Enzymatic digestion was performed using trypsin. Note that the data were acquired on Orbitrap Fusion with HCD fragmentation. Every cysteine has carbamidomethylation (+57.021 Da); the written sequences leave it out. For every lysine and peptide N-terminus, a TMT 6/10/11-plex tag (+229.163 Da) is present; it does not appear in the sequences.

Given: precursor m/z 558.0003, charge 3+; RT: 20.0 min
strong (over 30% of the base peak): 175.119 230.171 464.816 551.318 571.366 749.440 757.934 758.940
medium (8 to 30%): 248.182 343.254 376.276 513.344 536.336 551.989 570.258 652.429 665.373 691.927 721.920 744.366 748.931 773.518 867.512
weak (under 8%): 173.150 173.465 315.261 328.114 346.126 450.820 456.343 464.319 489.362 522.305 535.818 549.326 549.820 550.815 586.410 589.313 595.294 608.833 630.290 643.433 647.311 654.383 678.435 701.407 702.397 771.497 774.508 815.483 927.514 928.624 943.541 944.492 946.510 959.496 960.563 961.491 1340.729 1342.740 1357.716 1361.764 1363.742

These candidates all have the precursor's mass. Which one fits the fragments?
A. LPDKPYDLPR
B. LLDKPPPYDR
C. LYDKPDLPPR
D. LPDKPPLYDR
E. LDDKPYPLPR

LLDKPPPYDR (B). Ion matches (b and y): 4 for A, 14 for B, 4 for C, 5 for D and 4 for E.

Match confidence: confident
Identified fragments: 175.119 [y_1 +R] | 647.311 [y_5] | 744.366 [y_6 +P] | 551.318 [y_7 2+ +K] | 608.833 [y_8 2+ +D] | 665.373 [y_9 2+ +L] | 343.254 [b_1 +L] | 456.343 [b_2 +L] | 571.366 [b_3 +D] | 928.624 [b_4 +K] | 464.816 [b_4 2+] | 513.344 [b_5 2+ +P] | 691.927 [b_8 2+ +PPY] | 749.440 [b_9 2+ +D] | 630.290 [y_5-NH3] | 315.261 [a_1] | 570.258 [int(PPPYD)] | 230.171 [intact tag]